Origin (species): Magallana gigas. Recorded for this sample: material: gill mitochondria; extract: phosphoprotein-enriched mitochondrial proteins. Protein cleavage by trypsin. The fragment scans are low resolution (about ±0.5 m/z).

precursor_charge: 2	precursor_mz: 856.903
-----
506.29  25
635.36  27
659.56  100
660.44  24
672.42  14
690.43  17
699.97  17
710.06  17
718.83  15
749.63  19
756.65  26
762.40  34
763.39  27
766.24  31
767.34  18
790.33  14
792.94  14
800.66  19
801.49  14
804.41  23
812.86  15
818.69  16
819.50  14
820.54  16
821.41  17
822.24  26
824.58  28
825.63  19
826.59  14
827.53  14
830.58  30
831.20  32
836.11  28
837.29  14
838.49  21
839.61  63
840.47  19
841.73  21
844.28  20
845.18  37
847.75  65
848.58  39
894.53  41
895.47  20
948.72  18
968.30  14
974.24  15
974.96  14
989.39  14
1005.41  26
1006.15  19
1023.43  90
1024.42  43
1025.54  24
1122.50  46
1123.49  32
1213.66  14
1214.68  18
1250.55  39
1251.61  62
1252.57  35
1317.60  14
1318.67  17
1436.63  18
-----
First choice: IYSVQVEQMEEMAR, 99%
Chemical formula: C72H117N19O25S2 | Calculated monoisotopic mass: 1711.7909 Da | Intensity explained: 36% | Stretches of unproven order: S3-V4, E11-R14
Matched peaks: 506.29 is y4, 635.36 is y5, 672.42 is b6-H2O, 690.43 is b6, 718.83 is y12^2, 766.24 is y6, 767.34 is y6 isotope, 800.66 is y13^2, 847.75 is precursor-H2O^2, 894.53 is y7, 895.47 is y7 isotope, 1005.41 is y8-H2O, 1023.43 is y8, 1024.42 is y8 isotope, 1122.50 is y9, 1123.49 is y9 isotope, 1250.55 is y10, 1318.67 is b11-H2O, 1436.63 is y12